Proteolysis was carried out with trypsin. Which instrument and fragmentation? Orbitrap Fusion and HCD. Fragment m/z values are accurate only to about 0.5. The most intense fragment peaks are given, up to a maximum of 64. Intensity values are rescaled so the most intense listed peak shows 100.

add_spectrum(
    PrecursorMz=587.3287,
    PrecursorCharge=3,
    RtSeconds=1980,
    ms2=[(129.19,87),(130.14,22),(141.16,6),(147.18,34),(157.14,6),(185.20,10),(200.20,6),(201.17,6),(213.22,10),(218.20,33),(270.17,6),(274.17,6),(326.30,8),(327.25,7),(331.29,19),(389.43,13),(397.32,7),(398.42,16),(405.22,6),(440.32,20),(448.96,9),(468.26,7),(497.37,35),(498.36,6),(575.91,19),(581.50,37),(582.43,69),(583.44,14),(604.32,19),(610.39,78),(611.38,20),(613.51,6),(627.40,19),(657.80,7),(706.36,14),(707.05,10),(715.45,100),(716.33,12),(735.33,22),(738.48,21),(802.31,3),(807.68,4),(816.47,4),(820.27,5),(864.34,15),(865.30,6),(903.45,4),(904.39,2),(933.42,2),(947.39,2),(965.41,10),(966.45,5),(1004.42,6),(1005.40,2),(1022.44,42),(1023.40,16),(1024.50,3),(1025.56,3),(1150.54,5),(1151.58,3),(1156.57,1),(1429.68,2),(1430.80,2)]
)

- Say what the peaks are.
  147.18 y1 +K; 218.20 y2 +A; 331.29 y3 +I; 604.32 y6 +SAD; 735.33 y7 +M; 864.34 y8 +E; 965.41 y9 +T; 1022.44 y10 +G; 1150.54 y11 +K; 575.91 y11^2; 802.31 y16^2; 327.25 b3 +RGL; 440.32 b4 +L; 497.37 b5 +G; 610.39 b6 +I; 738.48 b7 +K; 398.42 b8^2 +G; 448.96 b9^2 +T; 1025.56 b10 +E; 1156.57 b11 +M; 657.80 b13^2 +SA; 1429.68 b14 +D; 715.45 b14^2; 807.68 b16^2 +IA; 200.20 y2-H2O; 947.39 y9-H2O; 1004.42 y10-H2O; 389.43 b8-H2O^2; 613.51 b12-H2O^2; 706.36 b14-H2O^2; 582.43 a6; 129.19 a1 or y1-H2O; 581.50 precursor-H2O^3; 498.36 b5+i; 611.38 b6+i; 865.30 y8+i; 966.45 y9+i; 1005.40 y10-H2O+i; 1023.40 y10+i; 1151.58 y11+i; 1430.80 b14+i

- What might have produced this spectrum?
  RGLLGIKGTEMSADIAK
Match confidence: 0.99

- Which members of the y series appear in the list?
  y1, y2, y3, y6, y7, y8, y9, y10, y11 and y16.

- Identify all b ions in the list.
  b3, b4, b5, b6, b7, b8, b9, b10, b11, b13, b14 and b16.

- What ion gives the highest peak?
  The signal at m/z 715.45 corresponds to b14^2, namely the first 14 residues (RGLLGIKGTEMSAD), charge 2+.